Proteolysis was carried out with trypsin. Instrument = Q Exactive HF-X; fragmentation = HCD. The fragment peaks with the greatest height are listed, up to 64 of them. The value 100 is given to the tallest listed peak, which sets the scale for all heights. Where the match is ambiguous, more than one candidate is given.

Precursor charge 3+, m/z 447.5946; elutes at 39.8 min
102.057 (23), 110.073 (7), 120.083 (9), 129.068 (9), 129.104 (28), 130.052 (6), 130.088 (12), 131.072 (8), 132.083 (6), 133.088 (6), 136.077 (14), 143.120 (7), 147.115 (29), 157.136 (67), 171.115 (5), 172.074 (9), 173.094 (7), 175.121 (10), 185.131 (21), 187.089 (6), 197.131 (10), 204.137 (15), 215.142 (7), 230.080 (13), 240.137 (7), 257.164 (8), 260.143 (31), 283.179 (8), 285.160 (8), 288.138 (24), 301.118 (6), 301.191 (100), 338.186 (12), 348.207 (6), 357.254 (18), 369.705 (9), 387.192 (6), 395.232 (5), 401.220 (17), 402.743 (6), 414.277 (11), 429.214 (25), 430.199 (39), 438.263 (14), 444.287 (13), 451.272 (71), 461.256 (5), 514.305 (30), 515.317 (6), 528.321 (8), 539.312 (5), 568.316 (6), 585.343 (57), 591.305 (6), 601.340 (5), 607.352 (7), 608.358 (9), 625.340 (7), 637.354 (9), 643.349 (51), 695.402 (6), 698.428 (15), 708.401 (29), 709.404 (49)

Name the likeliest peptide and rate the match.
- KQSGLEIGNLPGK: high, 99%

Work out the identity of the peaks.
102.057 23 imm. E
110.073 7 ?
120.083 9 b2-H2O^2
129.068 9 ?
129.104 28 y1-H2O
130.052 6 ?
130.088 12 y1-NH3
131.072 8 ?
132.083 6 ?
133.088 6 ?
136.077 14 ?
143.120 7 ?
147.115 29 y1
157.136 67 ?
171.115 5 ?
172.074 9 ?
173.094 7 ?
175.121 10 ?
185.131 21 ?
187.089 6 ?
197.131 10 ?
204.137 15 y2
215.142 7 ?
230.080 13 ?
240.137 7 b2-NH3
257.164 8 b2
260.143 31 ?
283.179 8 y3-H2O
285.160 8 int. IGN
288.138 24 ?
301.118 6 ?
301.191 100 y3
338.186 12 ?
348.207 6 ?
357.254 18 ?
369.705 9 ?
387.192 6 int. SGLE
395.232 5 ?
401.220 17 b4
402.743 6 ?
414.277 11 y4
429.214 25 ?
430.199 39 ?
438.263 14 ?
444.287 13 ?
451.272 71 ?
461.256 5 ?
514.305 30 b5
515.317 6 ?
528.321 8 y5
539.312 5 ?
568.316 6 y6-NH3
585.343 57 y6
591.305 6 ?
601.340 5 ?
607.352 7 ?
608.358 9 ?
625.340 7 b6-H2O
637.354 9 ?
643.349 51 b6
695.402 6 ?
698.428 15 y7
708.401 29 ?
709.404 49 ?
Likely also present: ALTYSPIK [z=2] - b2 185.131, y3 357.254, y4 444.287, y5 607.352, y6 708.401